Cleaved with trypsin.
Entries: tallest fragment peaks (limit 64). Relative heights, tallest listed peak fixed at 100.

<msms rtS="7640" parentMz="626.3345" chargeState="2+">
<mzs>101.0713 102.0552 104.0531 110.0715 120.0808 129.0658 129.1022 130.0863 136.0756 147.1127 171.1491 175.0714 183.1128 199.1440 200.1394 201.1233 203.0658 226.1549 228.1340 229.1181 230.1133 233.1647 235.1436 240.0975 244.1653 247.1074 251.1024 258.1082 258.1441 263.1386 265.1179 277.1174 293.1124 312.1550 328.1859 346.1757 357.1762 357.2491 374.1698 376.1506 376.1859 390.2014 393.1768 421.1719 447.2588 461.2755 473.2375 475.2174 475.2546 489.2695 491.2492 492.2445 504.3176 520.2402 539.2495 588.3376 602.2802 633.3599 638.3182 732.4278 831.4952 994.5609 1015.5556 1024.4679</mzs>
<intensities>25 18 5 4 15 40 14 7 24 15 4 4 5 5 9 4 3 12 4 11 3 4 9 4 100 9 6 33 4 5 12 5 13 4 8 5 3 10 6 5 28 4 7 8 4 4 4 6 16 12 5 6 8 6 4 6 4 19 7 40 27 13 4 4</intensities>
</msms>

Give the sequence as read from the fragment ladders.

The precursor appears at m/z 626.3345 with charge 2+; its neutral mass is 1250.654 Da.

y series | from C-terminus | start H2O + H+ (19.018):
y1 147.1127: +128.0949 = K
y2 244.1653: +97.0526 = P
y3 357.2491: +113.0838 = L/I
y4 504.3176: +147.0685 = F
y5 633.3599: +129.0423 = E
y6 732.4278: +99.0679 = V
y7 831.4952: +99.0674 = V
y8 994.5609: +163.0657 = Y
From: last y ion; to: whole peptide (MH+); difference: 257.10 = possibly A + W, or C(+57.02) + P, or E + Q (order not shown)

Stepping through the b ions from the N-terminus, beginning from a proton (1.007):
b? 129.0658: +128.0585 = possibly Q, or A + G (order not shown)
b? 258.1082: +129.0424 = E
b? 421.1719: +163.0637 = Y
b? 520.2402: +99.0683 = V

From these steps alone: [gap 128.0585]EYVVEFLPK. Read L as L or I.

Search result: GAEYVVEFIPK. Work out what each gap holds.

The gap of 128.0585 is GA, calculated 128.059.
Total: 1250.655 Da calculated, 1250.654 Da from the precursor.

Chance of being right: 0.99
Matched peaks: y2 (244.1653), b2 (129.0658), y6 (732.4278), b3 (258.1082), int VEF (376.1859), y7 (831.4952), a2 (101.0713), imm Y (136.0756), y5 (633.3599), imm E (102.0552), int VVEF (475.2546), imm F (120.0808), y1 (147.1127), y1-H2O (129.1022), int EY (293.1124), y8 (994.5609), y2-H2O (226.1549), y8-NH3^2 (489.2695), int EY-CO (265.1179), int VE (229.1181), y3 (357.2491), int YV-CO (235.1436), int VVE (328.1859), y4 (504.3176), b4 (421.1719), a4 (393.1768), y1-NH3 (130.0863), a5 (492.2445), b5 (520.2402), int YV (263.1386), int EF (277.1174), int VV (199.1440), int EYVV (491.2492), int VE-CO (201.1233), b3-H2O (240.0975), int VV-CO (171.1491), int EFI (390.2014), a3 (230.1133)